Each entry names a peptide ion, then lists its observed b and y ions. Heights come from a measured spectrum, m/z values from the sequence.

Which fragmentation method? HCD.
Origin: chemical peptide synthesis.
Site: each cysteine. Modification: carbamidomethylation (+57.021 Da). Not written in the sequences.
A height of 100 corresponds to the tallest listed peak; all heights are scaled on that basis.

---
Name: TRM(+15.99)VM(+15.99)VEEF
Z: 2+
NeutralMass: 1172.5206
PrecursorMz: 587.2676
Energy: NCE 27
mz: [166.086, 252.634, 258.156, 295.129, 326.151, 375.685, 405.191, 424.171, 440.207, 504.260, 504.728, 523.240, 651.295, 750.364, 879.406, 1008.449]
abundance: [69, 1, 3, 17, 43, 27, 3, 6, 38, 19, 19, 2, 59, 66, 100, 56]
annotation: ["y1", "b4^2+", "b2", "y2", "b5^2+", "b6^2+", "b3", "y3", "b7^2+", "b4", "b8^2+", "y4", "b5", "b6", "b7", "b8"]

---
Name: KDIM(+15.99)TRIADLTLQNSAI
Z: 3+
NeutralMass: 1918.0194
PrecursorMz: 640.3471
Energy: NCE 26
mz: [132.102, 203.139, 404.214, 530.776, 587.318, 637.842, 694.384, 758.414, 815.435, 858.951, 894.470, 1173.630]
abundance: [48, 35, 3, 7, 19, 77, 77, 100, 40, 44, 40, 4]
annotation: ["y1", "y2", "y4", "b9^2+", "b10^2+", "b11^2+", "b12^2+", "b13^2+", "b14^2+", "b15^2+", "b16^2+", "b10"]

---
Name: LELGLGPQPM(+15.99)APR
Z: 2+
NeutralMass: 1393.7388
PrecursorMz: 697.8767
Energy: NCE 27
mz: [175.119, 243.134, 272.172, 343.209, 356.218, 406.708, 413.239, 435.219, 491.761, 520.271, 526.324, 576.813, 583.345, 587.297, 812.408, 869.430, 982.514, 1039.535, 1152.619]
abundance: [11, 44, 14, 8, 7, 24, 34, 11, 7, 7, 9, 38, 7, 43, 70, 100, 11, 31, 16]
annotation: ["y1", "b2", "y2", "y3", "b3", "y7^2+", "b4", "y8^2+", "y9^2+", "y10^2+", "b5", "y11^2+", "b6", "y5", "y7", "y8", "y9", "y10", "y11"]

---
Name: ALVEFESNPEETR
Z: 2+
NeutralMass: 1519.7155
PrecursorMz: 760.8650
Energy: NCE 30
mz: [175.119, 185.128, 276.167, 284.197, 405.209, 413.239, 534.252, 554.749, 560.308, 631.305, 668.804, 689.350, 745.348, 776.383, 832.380, 961.422, 1108.491, 1237.533, 1336.602]
abundance: [5, 82, 18, 39, 9, 21, 3, 7, 5, 82, 2, 3, 30, 1, 83, 75, 100, 70, 20]
annotation: ["y1", "b2", "y2", "b3", "y3", "b4", "y4", "y9^2+", "b5", "y5", "y11^2+", "b6", "y6", "b7", "y7", "y8", "y9", "y10", "y11"]

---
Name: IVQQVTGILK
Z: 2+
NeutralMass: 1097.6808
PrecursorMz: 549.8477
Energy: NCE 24
mz: [147.113, 213.160, 260.197, 315.713, 341.218, 373.281, 379.742, 430.302, 443.771, 469.277, 493.306, 531.350, 568.345, 630.419, 669.393, 726.414, 758.477, 839.499, 886.536, 952.583, 985.604]
abundance: [8, 59, 13, 1, 26, 2, 1, 15, 100, 8, 25, 31, 9, 22, 3, 2, 44, 4, 83, 2, 9]
annotation: ["y1", "b2", "y2", "y6^2+", "b3", "y3", "y7^2+", "y4", "y8^2+", "b4", "y9^2+", "y5", "b5", "y6", "b6", "b7", "y7", "b8", "y8", "b9", "y9"]

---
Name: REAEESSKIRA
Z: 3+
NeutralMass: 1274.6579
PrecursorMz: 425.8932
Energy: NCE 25
mz: [244.171, 246.156, 287.687, 331.203, 357.188, 359.240, 395.725, 486.231, 487.335, 574.367, 615.273, 661.399, 702.305, 789.337]
abundance: [8, 7, 15, 100, 18, 44, 47, 80, 35, 38, 74, 24, 29, 21]
annotation: ["y4^2+", "y2", "y5^2+", "y6^2+", "b3", "y3", "y7^2+", "b4", "y4", "y5", "b5", "y6", "b6", "b7"]

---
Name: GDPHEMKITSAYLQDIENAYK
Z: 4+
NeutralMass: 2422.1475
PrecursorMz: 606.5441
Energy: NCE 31
mz: [147.113, 173.056, 310.176, 369.195, 381.213, 407.167, 495.256, 536.210, 548.758, 584.277, 624.299, 665.808, 667.250, 722.350, 737.383, 758.370, 786.380, 795.345, 843.893, 852.410, 908.429, 980.468, 1009.477, 1167.546]
abundance: [21, 2, 26, 2, 15, 4, 31, 3, 4, 38, 90, 60, 11, 22, 43, 17, 3, 3, 16, 100, 10, 25, 3, 4]
annotation: ["y1", "b2", "y2", "y6^2+", "y3", "b4", "y4", "b5", "b10^2+", "b11^2+", "y5", "b12^2+", "b6", "b13^2+", "y6", "y13^2+", "b14^2+", "b7", "b15^2+", "y7", "b8", "y8", "b9", "b11"]

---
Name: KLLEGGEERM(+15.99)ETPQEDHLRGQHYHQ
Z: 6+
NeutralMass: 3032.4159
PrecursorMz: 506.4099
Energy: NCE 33
mz: [147.076, 242.186, 242.660, 271.171, 284.135, 355.270, 387.197, 392.532, 430.874, 447.199, 463.223, 463.894, 473.889, 484.313, 506.775, 516.575, 519.765, 541.334, 548.926, 580.292, 582.608, 584.258, 588.294, 598.356, 620.288, 644.814, 645.808, 695.338, 710.329, 727.398, 769.338, 774.359, 822.885]
abundance: [58, 19, 6, 3, 34, 53, 1, 7, 5, 11, 4, 2, 3, 13, 51, 4, 6, 9, 100, 8, 3, 3, 22, 6, 2, 15, 16, 5, 28, 3, 3, 14, 30]
annotation: ["y1", "b2", "b4^2+", "b5^2+", "y2", "b3", "b10^3+", "y9^3+", "y10^3+", "y3", "y7^2+", "b12^3+", "y11^3+", "b4", "b9^2+", "y12^3+", "y8^2+", "b5", "y13^3+", "b10^2+", "y14^3+", "y4", "y9^2+", "b6", "b16^3+", "b11^2+", "y10^2+", "b12^2+", "y11^2+", "b7", "y6", "y12^2+", "y13^2+"]

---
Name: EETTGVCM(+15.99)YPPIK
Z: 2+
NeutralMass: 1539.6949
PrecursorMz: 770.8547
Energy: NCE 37
mz: [147.113, 259.092, 260.197, 357.250, 360.140, 454.302, 462.720, 617.366, 764.401, 924.432, 1023.500, 1080.522, 1181.569]
abundance: [10, 13, 3, 17, 1, 100, 3, 11, 4, 16, 3, 10, 3]
annotation: ["y1", "b2", "y2", "y3", "b3", "y4", "y7^2+", "y5", "y6", "y7", "y8", "y9", "y10"]